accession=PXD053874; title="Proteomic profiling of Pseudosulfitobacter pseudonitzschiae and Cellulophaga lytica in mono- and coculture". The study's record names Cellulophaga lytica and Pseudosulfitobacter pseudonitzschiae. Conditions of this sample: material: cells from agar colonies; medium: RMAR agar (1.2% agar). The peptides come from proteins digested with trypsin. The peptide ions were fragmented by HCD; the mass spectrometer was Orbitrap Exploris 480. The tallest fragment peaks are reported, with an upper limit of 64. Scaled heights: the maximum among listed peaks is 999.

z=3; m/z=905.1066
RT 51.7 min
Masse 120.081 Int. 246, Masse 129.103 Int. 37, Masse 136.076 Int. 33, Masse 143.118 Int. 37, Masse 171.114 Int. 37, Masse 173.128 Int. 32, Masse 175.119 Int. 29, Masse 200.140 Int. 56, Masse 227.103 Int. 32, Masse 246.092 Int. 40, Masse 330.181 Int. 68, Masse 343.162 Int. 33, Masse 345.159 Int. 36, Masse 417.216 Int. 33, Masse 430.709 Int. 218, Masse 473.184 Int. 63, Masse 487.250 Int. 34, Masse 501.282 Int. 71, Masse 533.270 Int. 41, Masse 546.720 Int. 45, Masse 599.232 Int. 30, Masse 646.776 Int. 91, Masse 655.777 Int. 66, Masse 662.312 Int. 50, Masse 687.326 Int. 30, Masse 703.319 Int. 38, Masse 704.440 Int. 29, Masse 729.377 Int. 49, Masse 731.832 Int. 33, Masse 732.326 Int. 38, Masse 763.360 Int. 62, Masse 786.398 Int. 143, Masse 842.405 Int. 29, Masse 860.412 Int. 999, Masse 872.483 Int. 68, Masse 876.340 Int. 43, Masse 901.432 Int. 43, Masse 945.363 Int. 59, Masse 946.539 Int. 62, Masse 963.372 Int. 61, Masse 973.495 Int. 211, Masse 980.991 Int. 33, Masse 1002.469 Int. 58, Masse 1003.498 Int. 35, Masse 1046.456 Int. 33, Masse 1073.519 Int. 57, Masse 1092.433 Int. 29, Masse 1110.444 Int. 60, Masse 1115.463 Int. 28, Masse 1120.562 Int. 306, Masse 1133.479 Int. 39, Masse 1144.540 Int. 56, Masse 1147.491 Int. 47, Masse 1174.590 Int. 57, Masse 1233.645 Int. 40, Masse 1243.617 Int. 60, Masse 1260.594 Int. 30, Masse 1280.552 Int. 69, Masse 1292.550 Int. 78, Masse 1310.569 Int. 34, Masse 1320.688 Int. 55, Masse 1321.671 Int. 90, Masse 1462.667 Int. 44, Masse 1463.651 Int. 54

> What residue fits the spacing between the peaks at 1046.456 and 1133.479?
The gap is 87.023, which matches serine (S), residue mass 87.032.

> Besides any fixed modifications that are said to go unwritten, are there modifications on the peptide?
None.

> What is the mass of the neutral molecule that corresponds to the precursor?
2712.298 Da, the result of (m/z minus 1.00728) times 3.

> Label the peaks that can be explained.
  175.119 y1
  533.270 y4
  662.312 y5
  763.360 y6
  860.412 y7
  430.709 y7^2
  973.495 y8
  487.250 y8^2
  1120.562 y9
  1233.645 y10
  1320.688 y11
  171.114 b2
  1046.456 b10
  1133.479 b11
  1280.552 b12
  842.405 y7-H2O
  1115.463 b11-H2O
  1462.667 b14-H2O
  1463.651 b14-NH3
  143.118 a2
  227.103 int(PE)
  599.232 int(PEGGEE)
  120.081 immonium F
  136.076 immonium Y

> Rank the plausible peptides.
AVPEGGEENYSFLSIFLPTEEQTR
Estimated probability: 99%
Probable second peptide in the scan: NMVTGAAQMDGAILVVAATDGPMPQTR, 3+, precursor 905.78. Ions: b2 246.092, b3 345.159, y4 501.282, y6 729.377, y7 786.398, y9 1002.469, y11 1144.540, b12 1147.491, y12 1243.617